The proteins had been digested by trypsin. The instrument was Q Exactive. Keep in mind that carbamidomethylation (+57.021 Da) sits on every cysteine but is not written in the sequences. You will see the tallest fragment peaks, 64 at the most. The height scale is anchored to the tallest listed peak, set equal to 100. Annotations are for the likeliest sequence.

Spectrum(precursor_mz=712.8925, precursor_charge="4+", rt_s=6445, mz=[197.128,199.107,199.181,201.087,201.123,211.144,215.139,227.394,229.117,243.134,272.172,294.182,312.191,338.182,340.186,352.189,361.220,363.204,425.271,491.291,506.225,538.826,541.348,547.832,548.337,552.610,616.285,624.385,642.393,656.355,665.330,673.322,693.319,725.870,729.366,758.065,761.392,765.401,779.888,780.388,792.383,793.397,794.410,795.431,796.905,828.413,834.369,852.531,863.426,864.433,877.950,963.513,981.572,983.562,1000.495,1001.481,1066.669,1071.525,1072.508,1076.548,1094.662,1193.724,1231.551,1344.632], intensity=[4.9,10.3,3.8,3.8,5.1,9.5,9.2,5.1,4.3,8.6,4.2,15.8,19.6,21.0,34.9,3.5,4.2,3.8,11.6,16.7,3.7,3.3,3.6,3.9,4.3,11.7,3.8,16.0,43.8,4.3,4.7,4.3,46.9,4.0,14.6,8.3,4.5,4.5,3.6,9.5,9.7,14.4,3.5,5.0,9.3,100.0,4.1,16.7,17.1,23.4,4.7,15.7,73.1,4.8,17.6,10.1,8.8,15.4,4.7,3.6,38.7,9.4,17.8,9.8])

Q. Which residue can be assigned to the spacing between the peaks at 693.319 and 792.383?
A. The match is valine (V): gap 99.064, residue mass 99.068.

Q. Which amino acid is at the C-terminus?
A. R, that is, arginine.

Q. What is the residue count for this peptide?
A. Number of residues: 25.

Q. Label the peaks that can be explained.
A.
y2 +YR: 338.182
y5 +PEE: 693.319
y6 +V: 792.383
y7 +A: 863.426
y9 +AH: 1071.525
y10 +C: 1231.551
y10++: 616.285
y11 +L: 1344.632
y12++ +L: 729.366
y13++ +T: 779.888
y14++ +P: 828.413
y14+++: 552.610
y15++ +V: 877.950
b5: 541.348
b6 +T: 642.393
b8 +PL: 852.531
b9 +E: 981.572
b9++: 491.291
b10 +L: 1094.662
b10++: 547.832
b11 +V: 1193.724
b6-H2O: 624.385
b7-H2O++: 361.220
b10-H2O++: 538.826
a10: 1066.669
VP internal: 197.128
TP internal: 199.107
PL internal: 211.144
TL internal: 215.139
LE internal: 243.134
LTP-H2O internal: 294.182
LTP internal: 312.191
PLE internal: 340.186
b10++ isotope: 548.337

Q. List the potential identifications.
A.
1) RLGTLTPLELVPTLLCAHAVPEEYR (confidence 0.99)

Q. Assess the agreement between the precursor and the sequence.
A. Expected m/z 712.8902; deviation +3.2 ppm.

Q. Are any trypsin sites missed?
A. The count is 1, after R1.

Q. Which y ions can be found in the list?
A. y2, y5, y6, y7, y9, y10, y11, y12, y13, y14 and y15.